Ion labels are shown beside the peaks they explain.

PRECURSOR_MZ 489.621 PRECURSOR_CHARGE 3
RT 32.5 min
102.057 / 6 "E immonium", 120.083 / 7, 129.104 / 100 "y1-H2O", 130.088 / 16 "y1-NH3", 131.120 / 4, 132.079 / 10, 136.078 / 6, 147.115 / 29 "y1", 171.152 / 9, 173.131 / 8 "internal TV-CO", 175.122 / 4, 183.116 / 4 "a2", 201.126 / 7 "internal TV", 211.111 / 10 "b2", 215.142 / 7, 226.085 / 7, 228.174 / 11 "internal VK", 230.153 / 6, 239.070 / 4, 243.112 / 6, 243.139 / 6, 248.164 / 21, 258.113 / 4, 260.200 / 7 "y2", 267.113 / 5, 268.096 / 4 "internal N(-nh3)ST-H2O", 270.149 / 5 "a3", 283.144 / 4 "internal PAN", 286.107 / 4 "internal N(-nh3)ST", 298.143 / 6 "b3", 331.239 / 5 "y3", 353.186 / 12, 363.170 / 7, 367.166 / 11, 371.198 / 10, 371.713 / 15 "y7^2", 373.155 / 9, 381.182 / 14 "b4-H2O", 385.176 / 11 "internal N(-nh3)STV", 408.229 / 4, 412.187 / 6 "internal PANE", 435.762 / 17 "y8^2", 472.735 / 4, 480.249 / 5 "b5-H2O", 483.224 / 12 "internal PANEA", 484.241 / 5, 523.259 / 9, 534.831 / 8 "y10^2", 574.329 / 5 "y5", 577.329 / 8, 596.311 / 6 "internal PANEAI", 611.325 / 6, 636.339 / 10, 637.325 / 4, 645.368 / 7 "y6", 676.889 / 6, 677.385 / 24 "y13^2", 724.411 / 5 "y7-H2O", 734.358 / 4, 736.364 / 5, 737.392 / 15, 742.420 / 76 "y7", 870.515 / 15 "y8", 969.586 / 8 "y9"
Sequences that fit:
1. LN(-nh3)STVVKPANEAIK	moderate

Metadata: Sample conditions: material: bacterial cells; medium: meat simulation medium; time: exponential growth phase. Proteins were proteolysed with trypsin. The fragmentation method was HCD, and the measurements were made on Q Exactive HF-X.